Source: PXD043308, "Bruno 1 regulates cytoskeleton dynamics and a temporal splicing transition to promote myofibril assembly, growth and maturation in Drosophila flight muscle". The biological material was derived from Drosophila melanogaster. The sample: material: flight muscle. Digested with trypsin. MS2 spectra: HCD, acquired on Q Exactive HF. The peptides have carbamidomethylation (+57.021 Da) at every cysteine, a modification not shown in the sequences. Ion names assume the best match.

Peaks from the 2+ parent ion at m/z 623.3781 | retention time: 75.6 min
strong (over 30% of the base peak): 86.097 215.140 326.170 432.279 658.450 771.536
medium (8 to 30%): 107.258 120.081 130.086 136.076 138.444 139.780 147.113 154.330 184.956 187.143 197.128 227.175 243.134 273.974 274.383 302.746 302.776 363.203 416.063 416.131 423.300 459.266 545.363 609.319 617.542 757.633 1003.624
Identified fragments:
mz,ion
147.113,y1
432.279,y4
545.363,y5
658.450,y6
771.536,y7
1003.624,y9
243.134,b2
130.086,y1-NH3
326.170,b3-H2O
215.140,a2
227.175,internal IL
459.266,internal LTMI
86.097,imm. L/I
Best candidate: ELTMILLTLAK [99%]
Mods: none; Molecular formula: C57H104N12O16S; Backbone bonds with an ion: 6 of 10; Protein: Calbindin-32 (Cbp53E, P41044); Location: 293-303; Neutral mass: 1244.742 Da; Order not shown by the fragments: E1-L2, T3-M4, T8-A10